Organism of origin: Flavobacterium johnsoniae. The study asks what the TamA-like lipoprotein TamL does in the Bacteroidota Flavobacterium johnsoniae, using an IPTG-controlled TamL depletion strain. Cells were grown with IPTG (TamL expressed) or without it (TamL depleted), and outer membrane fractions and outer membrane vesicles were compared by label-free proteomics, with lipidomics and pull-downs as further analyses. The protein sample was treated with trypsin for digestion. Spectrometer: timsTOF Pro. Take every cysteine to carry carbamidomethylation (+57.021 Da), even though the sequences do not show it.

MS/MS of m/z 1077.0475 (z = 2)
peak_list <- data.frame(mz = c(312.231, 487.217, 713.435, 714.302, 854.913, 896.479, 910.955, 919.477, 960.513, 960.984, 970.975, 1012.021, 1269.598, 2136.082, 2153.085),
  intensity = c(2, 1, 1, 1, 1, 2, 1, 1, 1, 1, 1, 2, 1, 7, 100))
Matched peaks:
* 896.479 = y8
* 970.975 = y17 2+
* 312.231 = b3 +VIV
* 713.435 = b6 +SWK
* 910.955 = b16 2+
* 960.513 = b17 2+ +V
* 2153.085 = parent
Top hit: VIVSWKENDGEDVVHLVTN (90%)
Mods: none
Elemental formula: C95H149N25O32
Precursor mass error: +0.2 ppm
Explained intensity: 87%
Bond coverage: 6 of 18
Precursor neutral mass: 2152.080 Da